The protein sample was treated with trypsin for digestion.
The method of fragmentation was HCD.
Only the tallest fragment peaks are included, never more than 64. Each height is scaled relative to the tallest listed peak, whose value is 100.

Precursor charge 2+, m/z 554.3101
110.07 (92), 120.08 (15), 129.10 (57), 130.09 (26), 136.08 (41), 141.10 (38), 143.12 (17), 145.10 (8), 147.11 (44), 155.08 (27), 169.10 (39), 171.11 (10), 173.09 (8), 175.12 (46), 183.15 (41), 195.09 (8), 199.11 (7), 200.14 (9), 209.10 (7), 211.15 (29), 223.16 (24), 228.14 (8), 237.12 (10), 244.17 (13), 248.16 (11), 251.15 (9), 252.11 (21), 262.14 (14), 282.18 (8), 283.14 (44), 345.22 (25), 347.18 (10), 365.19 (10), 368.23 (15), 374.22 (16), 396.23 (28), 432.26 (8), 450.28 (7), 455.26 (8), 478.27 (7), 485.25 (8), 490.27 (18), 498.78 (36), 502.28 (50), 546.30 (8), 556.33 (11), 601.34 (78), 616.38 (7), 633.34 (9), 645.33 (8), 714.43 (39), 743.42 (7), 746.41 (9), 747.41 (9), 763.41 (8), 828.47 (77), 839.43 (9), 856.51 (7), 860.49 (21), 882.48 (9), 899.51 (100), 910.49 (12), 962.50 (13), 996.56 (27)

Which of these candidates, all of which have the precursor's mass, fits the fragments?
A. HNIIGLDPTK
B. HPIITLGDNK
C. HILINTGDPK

Option: A; peptide: HNIIGLDPTK.

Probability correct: 99%
Annotation: 110.07: imm. H; 129.10: y1-H2O; 130.09: y1-NH3; 147.11: y1; 248.16: y2; 252.11: b2; 345.22: y3; 347.18: b3-H2O; 365.19: b3; 478.27: b4; 743.42: y7; 763.41: b7; 856.51: y8